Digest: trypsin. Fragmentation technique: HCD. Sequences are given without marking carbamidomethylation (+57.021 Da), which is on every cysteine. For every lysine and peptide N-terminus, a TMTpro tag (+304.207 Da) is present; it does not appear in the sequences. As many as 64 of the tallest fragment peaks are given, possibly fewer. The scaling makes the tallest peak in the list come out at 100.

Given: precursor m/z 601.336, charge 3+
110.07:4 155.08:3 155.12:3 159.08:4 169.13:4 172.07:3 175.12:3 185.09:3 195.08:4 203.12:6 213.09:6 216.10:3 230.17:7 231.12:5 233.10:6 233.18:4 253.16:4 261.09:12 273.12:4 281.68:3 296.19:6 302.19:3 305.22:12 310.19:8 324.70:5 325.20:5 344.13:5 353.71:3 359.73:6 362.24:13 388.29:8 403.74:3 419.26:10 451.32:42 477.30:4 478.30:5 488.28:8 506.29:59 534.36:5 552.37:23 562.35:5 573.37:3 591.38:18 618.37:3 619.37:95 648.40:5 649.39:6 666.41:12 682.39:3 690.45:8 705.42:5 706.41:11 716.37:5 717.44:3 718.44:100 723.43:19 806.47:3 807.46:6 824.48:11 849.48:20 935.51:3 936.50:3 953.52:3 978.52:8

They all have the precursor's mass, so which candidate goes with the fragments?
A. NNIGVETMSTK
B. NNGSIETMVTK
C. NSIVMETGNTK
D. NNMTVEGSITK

The answer is C. A count of matched b and y ions gives 3 for A, 3 for B, 12 for C and 3 for D.

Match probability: 99%
Annotation: [(159.08, "int(TG)"), (172.07, "int(GN)"), (203.12, "int(VM-CO)"), (216.10, "int(NT)"), (231.12, "int(VM)"), (233.10, "int(ME-CO)"), (261.09, "int(ME)"), (273.12, "int(TGN)"), (305.22, "intact tag"), (324.70, "y3-H2O²⁺"), (325.20, "y3-NH3²⁺"), (353.71, "y4-NH3²⁺"), (403.74, "y5-H2O²⁺"), (419.26, "b1"), (451.32, "y1"), (478.30, "a2"), (488.28, "b2-H2O"), (506.29, "b2"), (534.36, "y2-H2O"), (552.37, "y2"), (591.38, "a3"), (619.37, "b3"), (648.40, "y3-H2O"), (649.39, "y3-NH3"), (666.41, "y3"), (690.45, "a4"), (705.42, "y4-H2O"), (706.41, "y4-NH3"), (718.44, "b4"), (723.43, "y4"), (806.47, "y5-H2O"), (807.46, "y5-NH3"), (824.48, "y5"), (849.48, "b5"), (935.51, "y6-H2O"), (936.50, "y6-NH3"), (953.52, "y6"), (978.52, "b6")]